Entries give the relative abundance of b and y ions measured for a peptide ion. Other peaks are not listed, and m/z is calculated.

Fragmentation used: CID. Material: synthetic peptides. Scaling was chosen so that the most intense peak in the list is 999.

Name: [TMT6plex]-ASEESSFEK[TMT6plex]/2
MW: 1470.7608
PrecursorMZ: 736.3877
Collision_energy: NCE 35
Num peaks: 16
301.207 280 b1
370.213 40 y4++
376.276 669 y1
388.239 220 b2
505.318 340 y2
517.282 639 b3
646.325 919 b4
652.387 360 y3
739.419 20 y4
820.389 290 b6
826.451 999 y5
955.493 669 y6
967.457 290 b7
1084.536 250 y7
1096.500 789 b8
1171.568 659 y8

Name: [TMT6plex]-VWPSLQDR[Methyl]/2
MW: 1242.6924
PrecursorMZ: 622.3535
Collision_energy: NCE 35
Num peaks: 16
189.135 190 y1
304.162 20 y2
329.239 619 b1
365.198 10 y6++
432.220 20 y3
458.238 20 y7++
515.318 649 b2
545.304 30 y4
612.371 30 b3
632.336 80 y5
699.403 110 b4
729.389 929 y6
812.487 130 b5
915.468 999 y7
940.545 120 b6
1055.572 759 b7

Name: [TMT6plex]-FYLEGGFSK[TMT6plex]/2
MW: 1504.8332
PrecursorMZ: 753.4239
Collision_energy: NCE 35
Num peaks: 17
334.202 10 y4++
376.276 150 y1
377.239 360 b1
463.308 240 y2
540.302 579 b2
610.376 140 y3
653.386 549 b3
667.398 240 y4
724.419 999 y5
782.429 689 b4
839.450 140 b5
853.462 629 y6
896.472 120 b6
966.546 440 y7
1043.540 170 b7
1129.609 490 y8
1130.572 320 b8

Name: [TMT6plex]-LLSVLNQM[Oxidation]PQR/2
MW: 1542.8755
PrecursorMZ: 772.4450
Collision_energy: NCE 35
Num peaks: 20
343.254 816 b1
400.230 390 y3
451.729 12 y7++
456.338 926 b2
501.263 37 y8++
543.370 695 b3
544.779 97 y9++
547.266 219 y4
642.439 731 b4
675.324 122 y5
755.523 999 b5
789.367 378 y6
869.566 353 b6
902.451 707 y7
997.624 658 b7
1001.520 231 y8
1088.552 573 y9
1144.660 524 b8
1201.636 670 y10
1369.771 146 b10

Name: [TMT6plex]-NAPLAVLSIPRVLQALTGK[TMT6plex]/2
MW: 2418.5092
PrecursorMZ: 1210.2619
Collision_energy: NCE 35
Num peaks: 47
344.213 110 b1
376.276 50 y1
415.250 260 b2
433.297 120 y2
512.303 70 b3
534.345 220 y3
625.387 200 b4
647.429 120 y4
656.419 20 y10++
681.427 10 b11++
696.424 390 b5
718.466 160 y5
730.961 10 b12++
756.477 10 y12++
787.503 40 b13++
795.493 370 b6
813.019 50 y13++
846.525 120 y6
851.532 50 b14++
862.553 40 y14++
887.051 130 b15++
898.072 110 y15++
908.577 410 b7
943.593 200 b16++
954.614 10 y16++
959.609 110 y7
994.117 90 b17++
995.609 270 b8
1003.140 529 y17++
1022.628 50 b18++
1038.659 480 y18++
1058.677 60 y8
1108.693 150 b9
1311.831 999 y10
1361.847 70 b11
1424.915 210 y11
1460.915 40 b12
1511.947 599 y12
1573.999 130 b13
1625.031 579 y13
1702.058 130 b14
1724.100 370 y14
1773.095 100 b15
1795.137 250 y15
1886.179 200 b16
1908.221 30 y16
1987.227 190 b17

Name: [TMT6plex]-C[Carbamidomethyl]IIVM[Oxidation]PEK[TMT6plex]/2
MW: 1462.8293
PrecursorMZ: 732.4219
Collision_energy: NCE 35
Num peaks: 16
375.207 40 y4++
376.276 500 y1
390.201 290 b1
503.285 380 b2
505.318 50 y2
537.825 10 y7++
602.371 999 y3
616.369 659 b3
715.437 709 b4
749.406 240 y4
848.475 350 y5
862.473 490 b5
959.526 10 b6
961.559 310 y6
1074.643 150 y7
1088.568 300 b7

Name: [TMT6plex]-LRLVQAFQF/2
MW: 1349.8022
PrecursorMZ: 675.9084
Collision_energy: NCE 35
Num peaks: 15
294.145 20 y2
343.254 10 b1
420.287 70 b5++
455.805 110 b6++
499.355 20 b2
529.340 250 b7++
593.369 999 b8++
612.439 10 b3
640.309 10 y5
711.508 50 b4
839.566 70 b5
910.604 100 b6
1008.562 20 y8
1057.672 190 b7
1185.731 20 b8

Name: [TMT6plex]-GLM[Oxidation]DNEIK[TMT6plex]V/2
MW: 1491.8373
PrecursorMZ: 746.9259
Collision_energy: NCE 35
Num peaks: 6
475.344 166 y2
588.428 333 y3
662.338 500 b4
688.386 500 b8++
831.514 999 y5
905.424 166 b6

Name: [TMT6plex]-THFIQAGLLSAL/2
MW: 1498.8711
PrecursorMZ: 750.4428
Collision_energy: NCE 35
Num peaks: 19
403.255 29 y4
464.266 101 b6++
468.277 29 b2
492.777 840 b7++
549.319 999 b8++
573.361 14 y6
605.861 767 b9++
615.345 58 b3
644.398 43 y7
649.377 492 b10++
684.896 145 b11++
728.429 174 b4
772.456 43 y8
856.488 130 b5
885.540 14 y9
927.525 116 b6
984.546 58 b7
1097.630 159 b8
1210.715 43 b9

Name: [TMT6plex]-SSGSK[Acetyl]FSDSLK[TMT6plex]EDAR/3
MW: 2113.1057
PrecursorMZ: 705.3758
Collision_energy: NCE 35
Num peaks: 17
246.156 280 y2
317.202 10 b1
361.183 10 y3
524.303 200 y7++
548.288 10 b4
718.393 40 b5
812.951 60 b11++
847.484 10 y5
855.947 20 y13++
865.462 30 b6
877.472 90 b12++
899.463 50 y14++
934.986 999 b13++
952.494 20 b7
970.504 80 b14++
1047.600 10 y7
1067.521 210 b8

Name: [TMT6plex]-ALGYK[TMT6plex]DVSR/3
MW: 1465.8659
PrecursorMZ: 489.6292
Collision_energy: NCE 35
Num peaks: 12
175.119 30 y1
301.207 30 b1
361.219 280 y3
414.291 20 b2
471.313 30 b3
496.321 20 b5++
527.298 20 y7++
553.834 999 b6++
583.840 30 y8++
603.368 80 b7++
634.376 10 b4
646.884 130 b8++

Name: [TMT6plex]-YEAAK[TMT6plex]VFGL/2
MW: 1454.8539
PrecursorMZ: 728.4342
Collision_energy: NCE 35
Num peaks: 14
393.234 90 b1
511.308 559 b5++
522.276 300 b2
560.842 899 b6++
593.313 70 b3
634.376 999 b7++
662.887 490 b8++
664.350 80 b4
792.518 110 y5
863.555 120 y6
934.592 290 y7
1021.608 40 b5
1063.635 210 y8
1120.677 10 b6